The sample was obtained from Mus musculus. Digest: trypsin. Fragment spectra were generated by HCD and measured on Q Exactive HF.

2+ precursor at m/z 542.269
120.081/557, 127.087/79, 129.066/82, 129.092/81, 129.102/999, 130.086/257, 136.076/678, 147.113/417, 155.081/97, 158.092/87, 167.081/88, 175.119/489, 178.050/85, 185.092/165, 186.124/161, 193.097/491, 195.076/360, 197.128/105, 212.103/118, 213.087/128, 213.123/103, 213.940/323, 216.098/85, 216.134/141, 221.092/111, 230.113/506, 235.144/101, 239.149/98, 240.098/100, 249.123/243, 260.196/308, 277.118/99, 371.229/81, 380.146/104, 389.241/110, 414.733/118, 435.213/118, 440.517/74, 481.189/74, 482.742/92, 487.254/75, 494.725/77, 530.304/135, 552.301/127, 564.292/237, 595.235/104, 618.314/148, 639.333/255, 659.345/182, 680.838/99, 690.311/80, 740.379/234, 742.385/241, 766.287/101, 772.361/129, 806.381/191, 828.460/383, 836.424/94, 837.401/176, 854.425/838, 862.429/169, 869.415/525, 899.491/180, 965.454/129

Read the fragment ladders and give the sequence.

The precursor, m/z 542.269 with charge state 2+, has neutral mass 1082.523 Da.

y ladder, read from the C-terminal end, beginning with water plus a proton (19.018):
y1 147.113: +128.095 = K
y2 260.196: +113.083 = L/I
y3 389.241: +129.045 = E
y4 552.301: +163.060 = Y
y5 639.333: +87.032 = S
y6 740.379: +101.046 = T
y7 854.425: +114.046 = N
Intact peptide (MH+) less the final y ion: 229.11 = a mass that would fit Q + T

So far the sequence reads <gap 229.11>NTSYELK, with masses in place of the unread parts. L = Leu or Ile.

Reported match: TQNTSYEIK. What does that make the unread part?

Gap 229.11 -> TQ (229.106)
Peptide mass: 1082.524 Da (calculated).

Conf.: secure, 99%
Marked peaks: 129.102 [y_1-18] | 130.086 [y_1-17] | 136.076 [imm(Y)] | 147.113 [y_1] | 212.103 [b_2-18] | 213.087 [b_2-17] | 230.113 [b_2] | 260.196 [y_2] | 371.229 [y_3-18] | 380.146 [int(SYE)] | 389.241 [y_3] | 481.189 [int(TSYE)] | 482.742 [y_8-18^2] | 552.301 [y_4] | 639.333 [y_5] | 740.379 [y_6] | 837.401 [y_7-17] | 854.425 [y_7] | 965.454 [y_8-17]